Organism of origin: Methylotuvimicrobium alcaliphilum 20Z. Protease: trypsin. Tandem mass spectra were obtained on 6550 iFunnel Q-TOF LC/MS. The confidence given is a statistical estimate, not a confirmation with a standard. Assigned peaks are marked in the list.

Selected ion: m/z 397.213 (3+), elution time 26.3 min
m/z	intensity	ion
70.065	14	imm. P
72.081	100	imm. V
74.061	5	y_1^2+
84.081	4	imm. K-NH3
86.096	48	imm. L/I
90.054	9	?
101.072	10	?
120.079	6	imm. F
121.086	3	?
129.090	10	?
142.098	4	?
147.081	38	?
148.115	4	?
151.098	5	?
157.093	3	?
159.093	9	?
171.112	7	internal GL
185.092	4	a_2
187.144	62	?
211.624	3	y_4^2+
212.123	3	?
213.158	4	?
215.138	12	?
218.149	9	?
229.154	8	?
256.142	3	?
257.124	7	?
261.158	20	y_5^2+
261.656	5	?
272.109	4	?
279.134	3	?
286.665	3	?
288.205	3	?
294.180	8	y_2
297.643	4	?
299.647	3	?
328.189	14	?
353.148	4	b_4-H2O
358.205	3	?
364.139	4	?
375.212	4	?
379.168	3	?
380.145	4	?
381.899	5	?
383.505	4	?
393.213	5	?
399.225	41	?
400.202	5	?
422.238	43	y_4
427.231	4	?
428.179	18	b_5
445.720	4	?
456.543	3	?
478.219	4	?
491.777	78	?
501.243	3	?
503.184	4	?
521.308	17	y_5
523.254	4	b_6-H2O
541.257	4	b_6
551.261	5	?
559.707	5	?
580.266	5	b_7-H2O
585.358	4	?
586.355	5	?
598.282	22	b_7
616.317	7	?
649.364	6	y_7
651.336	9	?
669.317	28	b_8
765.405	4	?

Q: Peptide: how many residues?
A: Number of residues: 13.

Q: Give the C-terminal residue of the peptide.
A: Lysine, symbol K.

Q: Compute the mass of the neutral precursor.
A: 1188.617 Da, i.e. (m/z − 1.00728) × 3.

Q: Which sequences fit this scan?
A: DPSAGLGAVGAFK, probability 90%

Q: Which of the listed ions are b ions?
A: b5, b6, b7 and b8.

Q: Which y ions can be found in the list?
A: y1, y2, y4, y5 and y7.